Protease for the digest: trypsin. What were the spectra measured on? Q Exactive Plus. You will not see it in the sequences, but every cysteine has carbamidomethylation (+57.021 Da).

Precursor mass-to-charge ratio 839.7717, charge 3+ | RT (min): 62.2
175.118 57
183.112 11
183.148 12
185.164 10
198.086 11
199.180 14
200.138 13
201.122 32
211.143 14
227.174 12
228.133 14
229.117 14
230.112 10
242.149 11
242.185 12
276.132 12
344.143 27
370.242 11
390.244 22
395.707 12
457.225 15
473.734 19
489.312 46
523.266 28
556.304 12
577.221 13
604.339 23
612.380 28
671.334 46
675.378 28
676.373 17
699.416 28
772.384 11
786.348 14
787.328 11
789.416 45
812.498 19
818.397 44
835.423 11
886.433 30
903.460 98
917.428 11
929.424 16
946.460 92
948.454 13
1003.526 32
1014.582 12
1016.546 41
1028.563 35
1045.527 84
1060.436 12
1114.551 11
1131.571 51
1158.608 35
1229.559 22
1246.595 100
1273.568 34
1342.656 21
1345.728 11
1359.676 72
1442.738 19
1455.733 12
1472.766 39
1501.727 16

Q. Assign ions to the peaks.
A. y1+ +R at 175.118 | y3+ +SK at 390.244 | y4+ +V at 489.312 | y5+ +D at 604.339 | y6+ +A at 675.378 | y7+ +N at 789.416 | y8+ +N at 903.460 | y9+ +I at 1016.546 | y10+ +D at 1131.571 | y11+ +D at 1246.595 | y12+ +L at 1359.676 | y13+ +L at 1472.766 | b2+ +KI at 242.185 | b3+ +Q at 370.242 | b5+ +AD at 556.304 | b6+ +D at 671.334 | b7+ +F at 818.397 | b8+ +Q at 946.460 | b8++ at 473.734 | b9+ +V at 1045.527 | b9++ at 523.266 | b10+ +L at 1158.608 | y7-NH3+ at 772.384 | y8-NH3+ at 886.433 | y10-NH3+ at 1114.551 | y11-NH3+ at 1229.559 | y12-NH3+ at 1342.656 | y13-NH3+ at 1455.733 | b8-NH3+ at 929.424 | LL-CO internal at 199.180 | QV-CO internal at 200.138 | LD-CO internal at 201.122 | LL internal at 227.174 | QV internal at 228.133 | LD internal at 229.117 | IQ internal at 242.149 | FQ internal at 276.132 | LDD internal at 344.143 | LLDD internal at 457.225

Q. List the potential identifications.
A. KIQADDFQVLLDDINNADVSKR
Match probability: 99%

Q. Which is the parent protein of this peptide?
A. AAA+ ATPase domain-containing protein (PHATRDRAFT_42728, B7FPB9), residues 481 to 502.

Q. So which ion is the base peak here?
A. The signal at m/z 1246.595 is annotated y11+: the last 11 residues (DDINNADVSKR), charge 1+.

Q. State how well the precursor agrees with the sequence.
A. The calculated value is m/z 839.7696, and the resulting error is +2.5 ppm.